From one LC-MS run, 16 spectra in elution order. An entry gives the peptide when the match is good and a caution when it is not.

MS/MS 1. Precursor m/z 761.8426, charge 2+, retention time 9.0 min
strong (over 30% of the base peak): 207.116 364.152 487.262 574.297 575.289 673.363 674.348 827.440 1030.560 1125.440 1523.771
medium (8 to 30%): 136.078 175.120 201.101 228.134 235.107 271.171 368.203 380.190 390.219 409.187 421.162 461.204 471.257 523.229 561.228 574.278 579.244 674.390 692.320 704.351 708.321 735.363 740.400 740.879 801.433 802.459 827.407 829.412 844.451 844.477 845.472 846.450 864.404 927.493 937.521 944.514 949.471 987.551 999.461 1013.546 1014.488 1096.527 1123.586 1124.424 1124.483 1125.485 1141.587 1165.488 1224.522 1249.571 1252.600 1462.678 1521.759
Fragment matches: nothing assigned
Likeliest peptide: no peptide assigned

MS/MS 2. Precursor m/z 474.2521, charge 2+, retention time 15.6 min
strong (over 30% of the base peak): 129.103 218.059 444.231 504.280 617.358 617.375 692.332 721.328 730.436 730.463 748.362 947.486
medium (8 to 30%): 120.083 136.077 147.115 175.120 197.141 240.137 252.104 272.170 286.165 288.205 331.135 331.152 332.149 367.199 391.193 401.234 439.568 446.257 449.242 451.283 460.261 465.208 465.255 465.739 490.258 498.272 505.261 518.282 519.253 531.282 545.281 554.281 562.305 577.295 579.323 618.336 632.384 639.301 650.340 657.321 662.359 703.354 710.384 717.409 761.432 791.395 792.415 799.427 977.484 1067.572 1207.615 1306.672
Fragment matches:
y1	175.12
y3	391.19
y4	504.28
y5	617.36
y6	730.44
b2	218.06
b4	444.23
precursor-H2O++	465.26
precursor-NH3++	465.74
Likeliest peptide: GC(+57.02)LILTDR - 80%

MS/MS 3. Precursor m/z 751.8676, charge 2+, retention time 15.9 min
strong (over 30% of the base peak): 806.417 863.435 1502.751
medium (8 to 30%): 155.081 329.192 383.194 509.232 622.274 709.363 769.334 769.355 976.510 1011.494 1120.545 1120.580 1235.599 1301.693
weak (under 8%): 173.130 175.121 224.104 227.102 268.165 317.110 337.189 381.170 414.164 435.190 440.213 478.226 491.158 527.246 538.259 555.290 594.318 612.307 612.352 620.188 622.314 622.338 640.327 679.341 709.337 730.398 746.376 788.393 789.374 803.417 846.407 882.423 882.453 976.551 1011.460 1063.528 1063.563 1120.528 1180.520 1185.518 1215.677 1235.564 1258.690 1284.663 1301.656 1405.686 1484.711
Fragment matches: nothing assigned
Likeliest peptide: no peptide assigned

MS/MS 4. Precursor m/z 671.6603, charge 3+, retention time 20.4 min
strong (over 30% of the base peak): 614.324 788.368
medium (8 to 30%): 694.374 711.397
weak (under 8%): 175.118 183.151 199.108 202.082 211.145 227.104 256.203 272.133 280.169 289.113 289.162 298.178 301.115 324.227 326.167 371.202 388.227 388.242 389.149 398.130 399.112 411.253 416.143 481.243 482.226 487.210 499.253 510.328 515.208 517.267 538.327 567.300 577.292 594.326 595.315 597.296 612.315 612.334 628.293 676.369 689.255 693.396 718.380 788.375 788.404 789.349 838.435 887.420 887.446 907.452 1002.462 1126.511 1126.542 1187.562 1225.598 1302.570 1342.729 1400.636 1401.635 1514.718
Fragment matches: nothing assigned
Likeliest peptide: no confident match

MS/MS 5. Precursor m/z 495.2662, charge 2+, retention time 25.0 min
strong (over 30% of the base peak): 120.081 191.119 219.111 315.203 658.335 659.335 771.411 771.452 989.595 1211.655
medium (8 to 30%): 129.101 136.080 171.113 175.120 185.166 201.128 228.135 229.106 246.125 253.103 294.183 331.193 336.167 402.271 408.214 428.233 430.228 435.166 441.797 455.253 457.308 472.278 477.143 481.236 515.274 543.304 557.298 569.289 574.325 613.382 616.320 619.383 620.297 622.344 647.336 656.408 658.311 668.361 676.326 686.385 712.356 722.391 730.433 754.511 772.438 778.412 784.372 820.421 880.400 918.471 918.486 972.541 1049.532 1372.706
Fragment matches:
y3	315.20
y4	430.23
y5	543.30
y6	658.34
y7	771.41
y8	918.49
b2	219.11
y1-H2O	129.10
a2	191.12
immonium F	120.08
Likeliest peptide: AFLDLDPAK - 98%
Modified residues: none
Molecular formula: C46H72N10O14
Monoisotopic mass: 988.5229 Da
Error: -5.1 ppm

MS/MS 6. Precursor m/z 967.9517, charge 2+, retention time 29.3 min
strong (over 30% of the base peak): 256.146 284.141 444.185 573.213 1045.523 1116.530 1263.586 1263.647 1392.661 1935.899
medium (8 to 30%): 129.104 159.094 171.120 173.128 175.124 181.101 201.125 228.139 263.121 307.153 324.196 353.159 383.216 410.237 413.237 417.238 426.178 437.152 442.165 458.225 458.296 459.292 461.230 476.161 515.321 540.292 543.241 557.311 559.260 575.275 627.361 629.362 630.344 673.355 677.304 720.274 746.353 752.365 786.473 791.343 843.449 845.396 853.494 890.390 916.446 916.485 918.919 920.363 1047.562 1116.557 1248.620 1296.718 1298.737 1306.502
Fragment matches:
y4	458.30
y5	515.32
y6	629.36
y9	916.49
y10	1045.52
y11	1116.56
y13	1392.66
b4	543.24
b7	890.39
y1-H2O	129.10
immonium W	159.09
Likeliest peptide: VPWC(+57.02)EFAESAENGPTIK - 90%
Modified residues: carbamidomethylation on C4
Molecular formula: C86H127N21O28S
Monoisotopic mass: 1933.8880 Da
Error: +0.4 ppm

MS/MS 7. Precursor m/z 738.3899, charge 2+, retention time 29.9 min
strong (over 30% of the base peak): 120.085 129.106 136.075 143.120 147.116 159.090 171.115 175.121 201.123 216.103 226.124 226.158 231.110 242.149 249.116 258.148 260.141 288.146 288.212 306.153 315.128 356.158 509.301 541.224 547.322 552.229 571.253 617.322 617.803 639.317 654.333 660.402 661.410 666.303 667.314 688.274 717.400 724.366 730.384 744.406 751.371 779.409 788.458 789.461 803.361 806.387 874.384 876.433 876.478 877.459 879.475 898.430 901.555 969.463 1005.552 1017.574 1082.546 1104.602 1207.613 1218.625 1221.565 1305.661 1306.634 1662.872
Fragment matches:
y4	547.32
y5	660.40
y6	788.46
y7	901.56
y10	1218.63
y11	1305.66
b2	171.12
b3	258.15
a2	143.12
immonium W	159.09
Likeliest peptide: VASDSDIQITWLK - 90%
Modified residues: none
Molecular formula: C66H106N16O22
Monoisotopic mass: 1474.7668 Da
Error: -1.0 ppm

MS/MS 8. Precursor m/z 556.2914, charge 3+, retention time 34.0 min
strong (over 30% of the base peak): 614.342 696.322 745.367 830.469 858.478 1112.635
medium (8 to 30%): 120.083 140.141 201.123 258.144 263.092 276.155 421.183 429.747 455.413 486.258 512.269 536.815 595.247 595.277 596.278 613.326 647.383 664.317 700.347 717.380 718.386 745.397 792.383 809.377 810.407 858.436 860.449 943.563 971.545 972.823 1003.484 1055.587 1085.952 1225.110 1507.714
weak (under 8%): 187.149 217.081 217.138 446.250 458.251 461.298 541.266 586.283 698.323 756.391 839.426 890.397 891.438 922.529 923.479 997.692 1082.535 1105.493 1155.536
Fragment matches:
y2	276.16
y5	595.28
y6	696.32
b4	458.25
b6	614.34
b7	745.37
b8	858.48
b9	971.55
y2-H2O	258.14
y7-NH3	792.38
b10-NH3	1055.59
a8	830.47
immonium F	120.08
Likeliest peptide: RPFGVGMLITGFDEK - 95%
Modified residues: none
Molecular formula: C76H119N19O21S
Monoisotopic mass: 1665.8549 Da
Error: -1.5 ppm

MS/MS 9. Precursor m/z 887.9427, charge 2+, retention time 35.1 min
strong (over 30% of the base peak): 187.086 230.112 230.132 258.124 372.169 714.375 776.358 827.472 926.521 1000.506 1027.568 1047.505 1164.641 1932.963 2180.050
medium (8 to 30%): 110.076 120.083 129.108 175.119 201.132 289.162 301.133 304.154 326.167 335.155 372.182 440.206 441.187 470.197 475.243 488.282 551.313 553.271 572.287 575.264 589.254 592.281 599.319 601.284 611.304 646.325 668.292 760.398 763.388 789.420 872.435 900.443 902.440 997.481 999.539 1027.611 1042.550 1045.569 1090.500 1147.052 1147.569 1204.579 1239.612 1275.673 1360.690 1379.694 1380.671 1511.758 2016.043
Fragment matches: nothing assigned
Likeliest peptide: none found

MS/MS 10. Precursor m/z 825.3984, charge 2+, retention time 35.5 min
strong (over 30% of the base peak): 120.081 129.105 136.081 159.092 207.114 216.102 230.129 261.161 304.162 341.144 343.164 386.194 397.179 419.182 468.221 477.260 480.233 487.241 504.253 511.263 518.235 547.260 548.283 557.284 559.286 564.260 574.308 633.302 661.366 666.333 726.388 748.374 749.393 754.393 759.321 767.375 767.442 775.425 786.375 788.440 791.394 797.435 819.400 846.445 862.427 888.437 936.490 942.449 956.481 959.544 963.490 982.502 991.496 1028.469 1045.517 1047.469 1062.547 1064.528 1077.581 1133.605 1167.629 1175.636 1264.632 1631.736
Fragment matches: nothing assigned
Likeliest peptide: no confident match

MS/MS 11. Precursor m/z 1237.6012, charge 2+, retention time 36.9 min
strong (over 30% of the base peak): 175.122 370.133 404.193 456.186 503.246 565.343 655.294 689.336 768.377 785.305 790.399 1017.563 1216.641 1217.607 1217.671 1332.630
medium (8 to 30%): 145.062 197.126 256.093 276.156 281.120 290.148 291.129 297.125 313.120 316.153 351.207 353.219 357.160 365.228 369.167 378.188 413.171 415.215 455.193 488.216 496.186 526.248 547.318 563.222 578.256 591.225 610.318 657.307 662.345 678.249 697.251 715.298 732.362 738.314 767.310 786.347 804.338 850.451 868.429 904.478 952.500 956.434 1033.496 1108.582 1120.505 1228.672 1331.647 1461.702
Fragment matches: nothing assigned
Likeliest peptide: none found

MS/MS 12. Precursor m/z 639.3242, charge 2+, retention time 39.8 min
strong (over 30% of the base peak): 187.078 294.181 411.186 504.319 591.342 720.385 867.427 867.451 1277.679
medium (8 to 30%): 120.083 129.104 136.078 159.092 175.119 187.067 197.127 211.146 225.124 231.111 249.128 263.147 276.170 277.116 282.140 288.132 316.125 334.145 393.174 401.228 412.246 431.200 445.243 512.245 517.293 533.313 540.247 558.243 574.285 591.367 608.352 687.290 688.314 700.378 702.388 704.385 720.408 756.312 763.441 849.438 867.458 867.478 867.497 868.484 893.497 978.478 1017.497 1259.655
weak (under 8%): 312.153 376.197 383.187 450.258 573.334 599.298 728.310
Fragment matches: nothing assigned
Likeliest peptide: not identified

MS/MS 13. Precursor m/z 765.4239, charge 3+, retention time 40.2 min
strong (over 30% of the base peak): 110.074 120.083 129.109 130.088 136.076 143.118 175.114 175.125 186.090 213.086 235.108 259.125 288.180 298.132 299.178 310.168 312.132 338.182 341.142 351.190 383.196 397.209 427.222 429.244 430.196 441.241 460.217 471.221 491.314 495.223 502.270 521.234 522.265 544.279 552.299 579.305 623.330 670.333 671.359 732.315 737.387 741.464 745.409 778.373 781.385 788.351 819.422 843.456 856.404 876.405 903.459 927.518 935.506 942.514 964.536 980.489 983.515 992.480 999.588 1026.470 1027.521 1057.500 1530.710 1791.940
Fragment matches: nothing assigned
Likeliest peptide: unassigned

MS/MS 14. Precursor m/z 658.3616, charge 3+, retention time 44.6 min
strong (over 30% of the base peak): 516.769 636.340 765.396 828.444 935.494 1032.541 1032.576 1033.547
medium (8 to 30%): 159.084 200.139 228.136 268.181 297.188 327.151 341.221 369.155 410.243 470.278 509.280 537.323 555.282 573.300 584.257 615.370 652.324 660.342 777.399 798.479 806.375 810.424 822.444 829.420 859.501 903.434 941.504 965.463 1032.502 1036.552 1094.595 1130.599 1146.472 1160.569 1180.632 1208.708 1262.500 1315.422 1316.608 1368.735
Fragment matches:
y5	636.34
y6	765.40
y8	935.49
y9	1032.54
y9++	516.77
b2	228.14
b3	341.22
b8	828.44
b12	1208.71
b4-H2O	410.24
b8-H2O	810.42
a2	200.14
Likeliest peptide: NLLSLADTIPGLEQYAVR - 90%
Modified residues: none
Molecular formula: C88H145N23O28
Monoisotopic mass: 1972.0629 Da
Error: +0.0 ppm

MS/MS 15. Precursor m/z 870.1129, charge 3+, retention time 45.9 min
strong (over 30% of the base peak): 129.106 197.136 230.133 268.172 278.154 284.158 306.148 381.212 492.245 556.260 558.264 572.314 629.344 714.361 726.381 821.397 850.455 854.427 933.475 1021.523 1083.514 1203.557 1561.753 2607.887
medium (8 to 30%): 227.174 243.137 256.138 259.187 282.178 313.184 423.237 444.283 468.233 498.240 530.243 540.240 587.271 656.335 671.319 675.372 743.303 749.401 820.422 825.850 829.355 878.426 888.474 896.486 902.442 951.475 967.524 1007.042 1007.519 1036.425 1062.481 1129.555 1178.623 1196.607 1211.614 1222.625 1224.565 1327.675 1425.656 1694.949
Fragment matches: nothing assigned
Likeliest peptide: unknown

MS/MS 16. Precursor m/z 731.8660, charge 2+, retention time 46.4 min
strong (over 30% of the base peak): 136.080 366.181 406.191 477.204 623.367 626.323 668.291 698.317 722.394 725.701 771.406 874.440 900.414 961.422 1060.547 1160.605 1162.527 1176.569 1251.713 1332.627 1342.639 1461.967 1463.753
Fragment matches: nothing assigned
Likeliest peptide: unknown

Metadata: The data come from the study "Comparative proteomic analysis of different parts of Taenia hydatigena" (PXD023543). The biological material was derived from Taenia hydatigena. Protein digestion was performed with trypsin. Instrument | TripleTOF 5600.